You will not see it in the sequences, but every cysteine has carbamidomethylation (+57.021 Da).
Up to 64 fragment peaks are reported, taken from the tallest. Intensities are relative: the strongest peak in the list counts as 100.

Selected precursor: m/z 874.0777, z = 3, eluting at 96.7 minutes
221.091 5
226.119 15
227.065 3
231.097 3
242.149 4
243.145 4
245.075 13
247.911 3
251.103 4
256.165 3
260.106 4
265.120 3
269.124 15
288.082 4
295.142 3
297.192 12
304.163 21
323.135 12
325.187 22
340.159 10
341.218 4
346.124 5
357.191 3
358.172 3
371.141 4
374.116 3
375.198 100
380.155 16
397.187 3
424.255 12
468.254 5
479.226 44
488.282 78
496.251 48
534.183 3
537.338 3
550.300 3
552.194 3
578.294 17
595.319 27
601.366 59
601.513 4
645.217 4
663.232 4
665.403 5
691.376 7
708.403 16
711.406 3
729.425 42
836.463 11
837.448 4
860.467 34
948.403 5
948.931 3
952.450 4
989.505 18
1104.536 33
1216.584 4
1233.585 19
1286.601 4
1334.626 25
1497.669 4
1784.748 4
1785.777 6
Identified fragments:
y2 304.16
y3 375.20
y4 488.28
y5 601.37
y6 729.43
y7 860.47
y8 989.51
y9 1104.54
y10 1233.59
y11 1334.63
y15 1784.75
b3 269.12
b4 340.16
b5 397.19
b6 496.25
b7 595.32
b8 708.40
b9 836.46
b13 1286.60
y3-18 357.19
y3-17 358.17
y6-18 711.41
y16-17^2+ 948.40
b4-17 323.14
b5-17 380.16
b6-17 479.23
b7-17 578.29
b8-17 691.38
a6 468.25
internal PAG 226.12
internal ED-18 227.07
internal TE 231.10
internal LQ 242.15
internal ED 245.08
internal GVV 256.17
internal MQ 260.11
internal YT 265.12
internal GDD 288.08
internal PAGV 325.19
internal VLQ 341.22
internal TED 346.12
internal EDE 374.12
internal PAGVV 424.26
internal PAGVVL 537.34
Best candidate: GNPAGVVLQGDDYTEDEMQIIAER 98%
Precursor mass error: -0.4 ppm; Bond coverage: 17 of 23; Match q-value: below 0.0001; Neutral mass: 2619.211 Da; Stretches of unproven order: G1-P3, G10-Y13, E23-R24

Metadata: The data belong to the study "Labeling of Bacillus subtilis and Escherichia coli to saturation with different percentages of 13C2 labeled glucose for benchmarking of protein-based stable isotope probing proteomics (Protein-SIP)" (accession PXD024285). The study's record names Escherichia coli and Bacillus subtilis subsp. subtilis 6051-HGW. Benchmark for protein-based stable isotope probing: Escherichia coli and Bacillus subtilis pure cultures were grown to saturation labeling with glucose in which 0 to 10% was replaced by single-carbon labeled 13C2 glucose (eight levels, triplicate cultures). Proteomes were measured to test algorithms estimating 13C content of peptides. Cell pellets lysed in SDS/DTT buffer at 95 °C, FASP tryptic digestion; 400-800 ng peptides on C18 precolumn and 50 cm PepMap C18 column, 140 min gradient, Q Exactive Plus, MS1 resolution 70,000, data-dependent MS/MS. The sample: strain: ATCC 6051; material: cells; medium: Bacillus minimal medium with glucose; treatment: glucose-2-13C labeling; dose: 0% 13C2 glucose (natural abundance). Digestion enzyme: trypsin. Data were collected with HCD fragmentation on Q Exactive Plus.